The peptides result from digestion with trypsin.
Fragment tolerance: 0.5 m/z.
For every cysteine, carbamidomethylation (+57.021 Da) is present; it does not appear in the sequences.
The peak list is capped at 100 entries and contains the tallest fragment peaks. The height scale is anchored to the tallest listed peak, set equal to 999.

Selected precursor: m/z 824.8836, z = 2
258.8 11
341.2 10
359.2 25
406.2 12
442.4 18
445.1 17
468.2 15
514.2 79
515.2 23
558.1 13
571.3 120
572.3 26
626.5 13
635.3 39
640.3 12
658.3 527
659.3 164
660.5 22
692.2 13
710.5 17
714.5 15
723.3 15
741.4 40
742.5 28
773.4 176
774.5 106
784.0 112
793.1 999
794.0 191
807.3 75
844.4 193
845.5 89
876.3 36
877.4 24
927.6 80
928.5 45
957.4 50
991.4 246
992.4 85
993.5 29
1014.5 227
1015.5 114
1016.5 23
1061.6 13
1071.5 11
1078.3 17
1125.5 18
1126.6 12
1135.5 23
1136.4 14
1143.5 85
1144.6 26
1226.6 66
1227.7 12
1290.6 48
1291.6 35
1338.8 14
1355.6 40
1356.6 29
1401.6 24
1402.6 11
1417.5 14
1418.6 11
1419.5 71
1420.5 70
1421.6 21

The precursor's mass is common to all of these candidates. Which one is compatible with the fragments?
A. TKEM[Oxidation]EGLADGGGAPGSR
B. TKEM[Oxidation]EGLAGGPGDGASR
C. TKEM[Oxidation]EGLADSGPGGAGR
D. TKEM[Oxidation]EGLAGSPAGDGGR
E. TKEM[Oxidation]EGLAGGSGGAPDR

C = TKEM[Oxidation]EGLADSGPGGAGR. The counts of b and y ions that match are 16 for A, 16 for B, 19 for C, 15 for D and 16 for E.

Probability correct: 0.99
What each peak is:
341.2 → b3-H2O
359.2 → b3
514.2 → y6
515.2 → y6 M+1
571.3 → y7
635.3 → b5
658.3 → y8
659.3 → y8 M+1
773.4 → y9
844.4 → y10
845.5 → y10 M+1
876.3 → b8
877.4 → b8 M+1
957.4 → y11
991.4 → b9
992.4 → b9 M+1
1014.5 → y12
1015.5 → y12 M+1
1135.5 → b11
1136.4 → b11 M+1
1143.5 → y13
1144.6 → y13 M+1
1290.6 → y14
1291.6 → y14 M+1
1401.6 → y15-H2O
1419.5 → y15
1420.5 → y15 M+1